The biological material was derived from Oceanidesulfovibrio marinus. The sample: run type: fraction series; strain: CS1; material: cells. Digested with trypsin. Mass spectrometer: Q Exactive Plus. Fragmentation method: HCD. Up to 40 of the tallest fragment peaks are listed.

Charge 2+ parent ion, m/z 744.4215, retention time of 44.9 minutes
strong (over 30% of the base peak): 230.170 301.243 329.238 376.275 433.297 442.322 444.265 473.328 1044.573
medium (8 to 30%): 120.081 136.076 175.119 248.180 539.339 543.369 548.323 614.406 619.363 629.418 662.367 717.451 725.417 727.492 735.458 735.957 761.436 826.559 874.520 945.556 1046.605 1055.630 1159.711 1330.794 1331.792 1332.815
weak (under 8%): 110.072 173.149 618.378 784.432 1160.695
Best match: [TMT6plex]-VN[Deamidated]TFAWYK[TMT6plex]
Match probability: 99%
Alternative assignments: nothing close
Mods: a TMT 6/10/11-plex tag on the N-terminus, deamidation on N2 and a TMT 6/10/11-plex tag on K8 | Monoisotopic mass: 1486.8226 Da | Precursor error: +3.9 ppm | Share of listed intensity explained: 44% | Bonds covered: 5 of 7 | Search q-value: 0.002 | Residues whose order the peaks leave open: T3-A5
Fragment matches:
376.28 y1
539.34 y2
725.42 y3
1044.57 y6
329.24 b1
444.27 b2
301.24 a1
120.08 imm(F)
136.08 imm(Y)
230.17 intact tag